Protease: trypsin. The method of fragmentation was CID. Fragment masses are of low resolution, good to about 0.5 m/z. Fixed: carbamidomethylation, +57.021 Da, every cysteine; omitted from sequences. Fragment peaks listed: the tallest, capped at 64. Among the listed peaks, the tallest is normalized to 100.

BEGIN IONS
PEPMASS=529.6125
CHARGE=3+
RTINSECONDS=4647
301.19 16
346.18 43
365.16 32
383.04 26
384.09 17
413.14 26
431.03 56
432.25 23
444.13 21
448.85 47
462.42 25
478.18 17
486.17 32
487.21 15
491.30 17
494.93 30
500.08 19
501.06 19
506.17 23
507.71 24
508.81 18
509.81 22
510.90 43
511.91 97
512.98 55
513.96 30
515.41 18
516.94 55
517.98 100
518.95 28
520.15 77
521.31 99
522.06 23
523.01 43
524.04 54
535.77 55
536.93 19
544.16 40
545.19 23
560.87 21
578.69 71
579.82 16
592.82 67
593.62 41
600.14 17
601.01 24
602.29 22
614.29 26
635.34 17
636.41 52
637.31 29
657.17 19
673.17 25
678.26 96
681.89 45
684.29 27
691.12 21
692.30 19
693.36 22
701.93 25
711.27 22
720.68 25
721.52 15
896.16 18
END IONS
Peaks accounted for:
346.18 → b3-H2O or y6²⁺
413.14 → b7²⁺ or y4-H2O
431.03 → y4
448.85 → b8²⁺
544.16 → y5
578.69 → b10²⁺
614.29 → b11²⁺
Proposed peptides:
#1 LSYEQFGAFLANVK | probable
Modified residues: none
Mass error: +1.0 ppm
Bonds covered: 4 of 13
Neutral mass: 1585.816 Da
Order not fixed by the main ion series: L1-A8, N12-K14